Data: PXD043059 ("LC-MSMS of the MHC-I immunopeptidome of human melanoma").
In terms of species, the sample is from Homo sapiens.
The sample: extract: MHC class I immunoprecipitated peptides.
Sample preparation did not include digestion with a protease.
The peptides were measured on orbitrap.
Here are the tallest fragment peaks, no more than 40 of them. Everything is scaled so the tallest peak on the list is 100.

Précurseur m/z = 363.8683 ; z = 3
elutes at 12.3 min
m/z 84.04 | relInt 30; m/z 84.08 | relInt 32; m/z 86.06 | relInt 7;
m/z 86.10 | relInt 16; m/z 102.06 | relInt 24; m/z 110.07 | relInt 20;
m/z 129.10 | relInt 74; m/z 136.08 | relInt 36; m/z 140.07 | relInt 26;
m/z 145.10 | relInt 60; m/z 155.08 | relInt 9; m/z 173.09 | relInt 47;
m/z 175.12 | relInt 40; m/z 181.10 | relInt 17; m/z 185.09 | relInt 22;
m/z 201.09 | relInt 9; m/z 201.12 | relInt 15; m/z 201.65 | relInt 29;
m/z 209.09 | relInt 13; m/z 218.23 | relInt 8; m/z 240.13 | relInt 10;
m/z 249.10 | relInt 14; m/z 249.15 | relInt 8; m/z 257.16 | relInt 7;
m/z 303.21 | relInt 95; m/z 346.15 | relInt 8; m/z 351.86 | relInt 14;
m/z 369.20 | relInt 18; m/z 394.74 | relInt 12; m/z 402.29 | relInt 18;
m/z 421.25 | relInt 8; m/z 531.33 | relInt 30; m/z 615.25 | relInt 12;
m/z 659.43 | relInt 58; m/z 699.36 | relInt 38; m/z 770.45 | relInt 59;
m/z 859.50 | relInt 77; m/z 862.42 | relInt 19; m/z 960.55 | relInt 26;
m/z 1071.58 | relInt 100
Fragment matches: imm E-H2O (84.04), imm K-NH3 (84.08), a1 (102.06), int TA-CO (145.10), int TA-H2O (155.08), int TA (173.09), y1 (175.12), int AE (201.09), y3 2+ (201.65), y4-H2O 2+ (257.16), y2 (303.21), y6 2+ (394.74), y3 (402.29), y7-H2O 2+ (421.25), y4 (531.33), y5 (659.43), y6-H2O (770.45), y7 (859.50), y8 (960.55)
Suggested sequence: ETAEKEVKR
How sure: 99%
Modified residues: none; Elemental formula: C45H80N14O17; Calculated mass: 1088.5826 Da; Backbone bonds with an ion: 8 of 8; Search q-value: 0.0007; From protein: Bromodomain and WD repeat-containing protein 1 (BRWD1, Q9NSI6); Location: 2120-2128; Species: Homo sapiens; Neutral mass: 1088.583 Da; Order taken from the database: none